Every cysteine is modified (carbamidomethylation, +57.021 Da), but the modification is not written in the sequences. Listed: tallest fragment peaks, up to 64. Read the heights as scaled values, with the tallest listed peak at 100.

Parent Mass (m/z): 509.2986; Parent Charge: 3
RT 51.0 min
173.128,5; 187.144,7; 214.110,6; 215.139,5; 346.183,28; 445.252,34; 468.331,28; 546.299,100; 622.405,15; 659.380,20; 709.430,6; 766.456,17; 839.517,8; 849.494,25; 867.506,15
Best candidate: VRIVPGSGTITVNGR (confidence 70%) or VRLVPGSGTITVNGR (confidence 30%)
Leucine and isoleucine cannot be told apart here.
Fragment matches for the leading candidate:
TI-CO internal: 187.144
TI internal: 215.139
y3: 346.183
y4: 445.252
b4: 468.331
y5: 546.299
b6: 622.405
y6: 659.380
b7: 709.430
b8: 766.456
b9-H2O: 849.494
b9: 867.506

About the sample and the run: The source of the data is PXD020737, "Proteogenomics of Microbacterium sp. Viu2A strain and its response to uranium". Sample species: Microbacterium sp. Protein cleavage by trypsin. Tandem mass spectra were obtained on Q Exactive HF.